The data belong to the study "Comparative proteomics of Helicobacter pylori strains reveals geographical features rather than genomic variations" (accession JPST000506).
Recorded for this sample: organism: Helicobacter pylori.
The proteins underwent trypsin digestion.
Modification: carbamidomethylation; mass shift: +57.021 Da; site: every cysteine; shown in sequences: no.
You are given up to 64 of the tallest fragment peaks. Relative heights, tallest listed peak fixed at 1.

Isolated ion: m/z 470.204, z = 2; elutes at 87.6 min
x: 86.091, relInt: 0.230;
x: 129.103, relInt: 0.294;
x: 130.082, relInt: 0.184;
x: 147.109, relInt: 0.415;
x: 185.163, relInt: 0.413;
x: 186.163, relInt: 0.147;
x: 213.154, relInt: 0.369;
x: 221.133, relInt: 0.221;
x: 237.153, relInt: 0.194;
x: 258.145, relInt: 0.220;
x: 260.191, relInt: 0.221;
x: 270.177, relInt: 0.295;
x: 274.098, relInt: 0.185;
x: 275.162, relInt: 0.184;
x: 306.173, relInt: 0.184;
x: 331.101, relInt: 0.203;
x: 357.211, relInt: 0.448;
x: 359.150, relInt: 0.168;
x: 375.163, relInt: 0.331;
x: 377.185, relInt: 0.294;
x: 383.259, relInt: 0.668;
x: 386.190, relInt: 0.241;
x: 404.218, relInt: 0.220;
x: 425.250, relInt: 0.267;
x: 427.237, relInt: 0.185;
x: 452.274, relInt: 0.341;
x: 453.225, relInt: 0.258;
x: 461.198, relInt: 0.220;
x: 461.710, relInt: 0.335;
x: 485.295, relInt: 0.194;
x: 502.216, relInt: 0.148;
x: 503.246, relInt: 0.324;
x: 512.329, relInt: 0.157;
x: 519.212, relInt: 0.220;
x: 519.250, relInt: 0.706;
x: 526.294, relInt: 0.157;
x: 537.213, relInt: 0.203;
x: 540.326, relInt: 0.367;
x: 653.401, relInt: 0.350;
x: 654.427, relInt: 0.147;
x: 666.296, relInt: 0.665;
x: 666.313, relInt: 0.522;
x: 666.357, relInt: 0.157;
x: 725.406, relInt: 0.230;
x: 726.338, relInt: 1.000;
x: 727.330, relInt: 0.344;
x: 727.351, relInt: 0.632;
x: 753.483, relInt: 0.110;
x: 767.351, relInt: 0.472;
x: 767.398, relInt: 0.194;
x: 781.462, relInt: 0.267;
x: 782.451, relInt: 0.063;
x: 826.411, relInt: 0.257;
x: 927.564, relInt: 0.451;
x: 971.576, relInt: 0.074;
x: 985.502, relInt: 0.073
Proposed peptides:
#1 GDTFDEQK [0.98]
PTMs: none; Matched intensity: 18%; Protein: Outer membrane protein assembly factor BamA (bamA, O25369); Position in protein: 166-173; Measured neutral mass: 938.393 Da; Residues the ladder does not order: G1-D2, E6-K8
What each peak is: y3 +EQK 404.218, y4 +D 519.250, y5 +F 666.313, y6 +T 767.351, b3 +GDT 274.098, y1-H2O 129.103, y2-NH3 258.145, y4-NH3 502.216, precursor-H2O^2 461.198